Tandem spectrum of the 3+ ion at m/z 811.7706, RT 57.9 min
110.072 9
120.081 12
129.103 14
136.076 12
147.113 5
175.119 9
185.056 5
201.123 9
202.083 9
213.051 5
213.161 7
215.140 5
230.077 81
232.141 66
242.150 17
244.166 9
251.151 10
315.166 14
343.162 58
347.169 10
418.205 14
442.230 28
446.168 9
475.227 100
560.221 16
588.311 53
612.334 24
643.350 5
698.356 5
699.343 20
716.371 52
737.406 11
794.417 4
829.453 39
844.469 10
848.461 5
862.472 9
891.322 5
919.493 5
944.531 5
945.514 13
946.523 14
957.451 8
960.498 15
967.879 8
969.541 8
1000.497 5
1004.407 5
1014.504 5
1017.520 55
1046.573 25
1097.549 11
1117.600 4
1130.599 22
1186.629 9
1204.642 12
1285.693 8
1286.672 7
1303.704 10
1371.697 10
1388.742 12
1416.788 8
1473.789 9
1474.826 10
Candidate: DNIVISPHGIASVLGMLQLGADGR [99%]
PTMs: none
Elemental formula: C105H177N31O33S
Explained intensity: 75%
Cleavages seen: 17 of 23
Neutral mass: 2432.290 Da
Peak assignments: y1 at 175.119 | y2 at 232.141 | y3 at 347.169 | y4 at 418.205 | y5 at 475.227 | y6 at 588.311 | y7 at 716.371 | y8 at 829.453 | y9 at 960.498 | y10 at 1017.520 | y11 at 1130.599 | b2 at 230.077 | b3 at 343.162 | b4 at 442.230 | b10 at 1046.573 | b11 at 1117.600 | b12 at 1204.642 | b13 at 1303.704 | b14 at 1416.788 | b15 2+ at 737.406 | y7-H2O at 698.356 | y7-NH3 at 699.343 | y10-NH3 at 1000.497 | b2-NH3 at 213.051 | b12-H2O at 1186.629 | b13-H2O at 1285.693 | b13-NH3 at 1286.672 | b13-H2O 2+ at 643.350 | b16-NH3 2+ at 794.417 | a2 at 202.083 | a3 at 315.166 | int. IS at 201.123 | int. IV at 213.161 | int. LQ at 242.150 | Imm-H at 110.072

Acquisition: Species: Homo sapiens. Fragmentation type: HCD.